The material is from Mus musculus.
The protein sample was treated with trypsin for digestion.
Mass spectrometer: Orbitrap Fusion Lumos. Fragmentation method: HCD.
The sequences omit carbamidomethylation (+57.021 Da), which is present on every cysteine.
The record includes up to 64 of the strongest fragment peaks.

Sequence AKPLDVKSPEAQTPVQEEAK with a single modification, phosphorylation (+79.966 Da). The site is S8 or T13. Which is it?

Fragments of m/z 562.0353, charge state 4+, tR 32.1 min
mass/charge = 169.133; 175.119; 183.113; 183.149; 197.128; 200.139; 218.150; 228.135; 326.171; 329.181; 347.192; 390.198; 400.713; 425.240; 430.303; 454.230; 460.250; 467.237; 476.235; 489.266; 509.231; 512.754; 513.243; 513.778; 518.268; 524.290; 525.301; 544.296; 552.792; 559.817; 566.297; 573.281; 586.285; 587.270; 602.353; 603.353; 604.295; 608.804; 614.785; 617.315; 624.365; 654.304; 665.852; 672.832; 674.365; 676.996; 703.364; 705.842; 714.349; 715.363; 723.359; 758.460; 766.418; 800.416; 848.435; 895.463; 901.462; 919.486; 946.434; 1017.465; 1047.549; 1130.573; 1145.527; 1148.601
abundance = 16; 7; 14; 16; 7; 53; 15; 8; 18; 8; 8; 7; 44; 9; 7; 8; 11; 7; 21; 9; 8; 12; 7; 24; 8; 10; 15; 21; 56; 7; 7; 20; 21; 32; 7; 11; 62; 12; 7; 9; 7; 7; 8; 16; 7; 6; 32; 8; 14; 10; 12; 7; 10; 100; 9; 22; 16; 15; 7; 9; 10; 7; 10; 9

A fit to b10++ at 573.281, b12++ at 672.832 and y8 at 901.462 is obtained with S8 and not with T13. Modification site S8, peptide AKPLDVKS[+79.9663]PEAQTPVQEEAK.

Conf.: near certain
What each peak is: y7 800.416, y5 604.295, b2 200.139, y7++ 400.713, y5-NH3 587.270, y6 703.364, y4 476.235, y5-H2O 586.285, b10++ 573.281, internal PLD 326.171, b12++ 672.832, y8 901.462, y2 218.150, b5 525.301, b2-NH3 183.113, b13-H2O++ 714.349, b13++ 723.359, b11++ 608.804, b10-H3PO4++ 524.290, internal PLDV 425.240, y3-H2O 329.181, internal PVQE 454.230, internal VQ 228.135, y3 347.192, b13-H3PO4++ 674.365, b11-H3PO4++ 559.817, b6 624.365, b4-NH3++ 197.128